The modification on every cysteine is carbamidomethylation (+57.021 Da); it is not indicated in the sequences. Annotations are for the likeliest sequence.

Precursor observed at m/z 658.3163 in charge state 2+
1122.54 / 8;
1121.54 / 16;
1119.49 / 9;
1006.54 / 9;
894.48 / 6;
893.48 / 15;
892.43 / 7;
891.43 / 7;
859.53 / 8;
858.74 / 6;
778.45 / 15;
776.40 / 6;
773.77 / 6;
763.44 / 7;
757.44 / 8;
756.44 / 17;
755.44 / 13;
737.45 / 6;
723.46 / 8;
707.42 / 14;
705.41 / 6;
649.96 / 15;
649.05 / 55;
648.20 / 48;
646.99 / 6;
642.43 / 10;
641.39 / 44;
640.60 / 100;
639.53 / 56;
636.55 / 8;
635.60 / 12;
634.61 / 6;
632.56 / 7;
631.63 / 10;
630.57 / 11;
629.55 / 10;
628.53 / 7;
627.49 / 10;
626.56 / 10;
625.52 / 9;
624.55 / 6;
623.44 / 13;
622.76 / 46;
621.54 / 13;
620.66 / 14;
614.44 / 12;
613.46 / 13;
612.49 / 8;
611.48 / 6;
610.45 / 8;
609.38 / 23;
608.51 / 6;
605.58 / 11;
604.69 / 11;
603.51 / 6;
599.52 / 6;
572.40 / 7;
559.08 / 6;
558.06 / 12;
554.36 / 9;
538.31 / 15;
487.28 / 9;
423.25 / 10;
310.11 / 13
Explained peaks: no assignments
Interpretation: none found
Observed mass: 1314.618 Da

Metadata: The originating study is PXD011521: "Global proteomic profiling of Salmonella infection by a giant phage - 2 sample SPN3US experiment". Peptides were generated by digestion with trypsin. Acquired on LTQ Orbitrap Velos. Fragments were measured at unit resolution, so match them within 0.5 m/z.